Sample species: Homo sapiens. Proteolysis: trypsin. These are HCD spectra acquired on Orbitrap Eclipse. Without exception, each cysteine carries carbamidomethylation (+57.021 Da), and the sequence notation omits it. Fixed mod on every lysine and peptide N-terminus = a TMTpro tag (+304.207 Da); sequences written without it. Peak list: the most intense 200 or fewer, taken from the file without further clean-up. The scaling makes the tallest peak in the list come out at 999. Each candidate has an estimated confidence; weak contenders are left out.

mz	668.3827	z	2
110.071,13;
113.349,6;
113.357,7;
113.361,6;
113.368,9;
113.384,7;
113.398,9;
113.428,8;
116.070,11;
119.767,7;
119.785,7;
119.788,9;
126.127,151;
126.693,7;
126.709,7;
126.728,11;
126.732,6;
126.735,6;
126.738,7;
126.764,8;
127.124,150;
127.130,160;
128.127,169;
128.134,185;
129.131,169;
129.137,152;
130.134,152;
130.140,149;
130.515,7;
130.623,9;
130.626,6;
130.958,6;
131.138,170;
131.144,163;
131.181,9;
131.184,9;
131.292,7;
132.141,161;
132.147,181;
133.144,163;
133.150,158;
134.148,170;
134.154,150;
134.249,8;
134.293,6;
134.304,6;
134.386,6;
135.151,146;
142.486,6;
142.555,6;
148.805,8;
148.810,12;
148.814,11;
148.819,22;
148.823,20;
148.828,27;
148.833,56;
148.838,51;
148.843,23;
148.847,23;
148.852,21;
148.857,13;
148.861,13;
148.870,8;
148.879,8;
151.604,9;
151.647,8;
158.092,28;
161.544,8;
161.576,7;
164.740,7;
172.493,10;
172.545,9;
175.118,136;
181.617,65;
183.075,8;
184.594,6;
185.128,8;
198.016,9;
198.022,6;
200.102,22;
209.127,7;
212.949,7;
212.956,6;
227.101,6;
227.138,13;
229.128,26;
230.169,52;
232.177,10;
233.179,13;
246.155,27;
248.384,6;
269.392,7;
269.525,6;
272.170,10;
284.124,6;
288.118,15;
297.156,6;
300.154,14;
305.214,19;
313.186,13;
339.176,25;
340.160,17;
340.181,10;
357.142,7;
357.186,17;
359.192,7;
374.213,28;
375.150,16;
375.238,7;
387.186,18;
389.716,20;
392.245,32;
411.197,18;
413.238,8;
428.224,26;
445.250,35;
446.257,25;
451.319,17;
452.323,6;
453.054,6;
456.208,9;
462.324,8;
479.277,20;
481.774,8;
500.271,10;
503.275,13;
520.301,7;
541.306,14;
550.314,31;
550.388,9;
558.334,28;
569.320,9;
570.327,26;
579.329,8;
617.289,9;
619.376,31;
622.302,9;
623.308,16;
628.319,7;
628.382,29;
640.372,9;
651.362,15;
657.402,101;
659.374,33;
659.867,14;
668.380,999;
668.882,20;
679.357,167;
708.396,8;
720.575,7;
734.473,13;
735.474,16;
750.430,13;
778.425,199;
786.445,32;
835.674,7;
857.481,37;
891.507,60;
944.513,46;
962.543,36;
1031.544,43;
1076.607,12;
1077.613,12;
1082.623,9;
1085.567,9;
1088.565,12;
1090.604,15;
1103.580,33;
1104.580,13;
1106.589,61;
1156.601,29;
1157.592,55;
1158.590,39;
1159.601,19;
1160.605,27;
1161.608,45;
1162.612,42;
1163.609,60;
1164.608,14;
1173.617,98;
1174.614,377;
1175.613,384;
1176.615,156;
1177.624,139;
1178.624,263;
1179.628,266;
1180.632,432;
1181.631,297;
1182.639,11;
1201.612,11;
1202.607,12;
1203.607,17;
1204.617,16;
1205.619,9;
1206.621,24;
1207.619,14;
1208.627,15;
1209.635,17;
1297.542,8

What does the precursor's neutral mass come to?
1334.751 Da, i.e. (m/z − 1.00728) × 2.

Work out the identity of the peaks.
126.127 tag reporter, 127.124 tag reporter, 127.130 tag reporter, 128.127 tag reporter, 128.134 tag reporter, 129.131 tag reporter, 129.137 tag reporter, 130.134 tag reporter, 130.140 tag reporter, 131.138 tag reporter, 131.144 tag reporter, 132.141 tag reporter, 132.147 tag reporter, 133.144 tag reporter, 133.150 tag reporter, 134.148 tag reporter, 134.154 tag reporter, 135.151 tag reporter, 158.092 y1-NH3, 175.118 y1, 229.128 y2-NH3, 246.155 y2, 288.118 internal-SAE, 300.154 internal-AEV, 305.214 whole tag, 313.186 internal-IAQ, 357.186 y3-NH3, 374.213 y3, 387.186 internal-SAEV, 392.245 b1, 413.238 internal-AEVI, 428.224 y4-NH3, 445.250 y4, 479.277 b2, 541.306 y5-NH3, 550.314 b3, 558.334 y5, 640.372 y6-NH3, 651.362 a4, 657.402 y6, 659.374 precursor-H2O^2, 659.867 precursor-NH3^2, 668.380 precursor^2, 668.882 precursor^2 13C, 679.357 b4, 750.430 a5, 778.425 b5, 786.445 y7, 857.481 y8, 891.507 b6, 944.513 y9, 962.543 b7, 1090.604 b8

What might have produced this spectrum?
SSAEVIAQAR
Confidence: 99%

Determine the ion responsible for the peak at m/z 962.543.
m/z 962.543, ion b7, the first 7 residues (SSAEVIA), charge 1+.

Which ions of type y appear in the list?
y1, y2, y3, y4, y5, y6, y7, y8 and y9.

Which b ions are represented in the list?
b1, b2, b3, b4, b5, b6, b7 and b8.

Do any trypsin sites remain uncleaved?
Zero.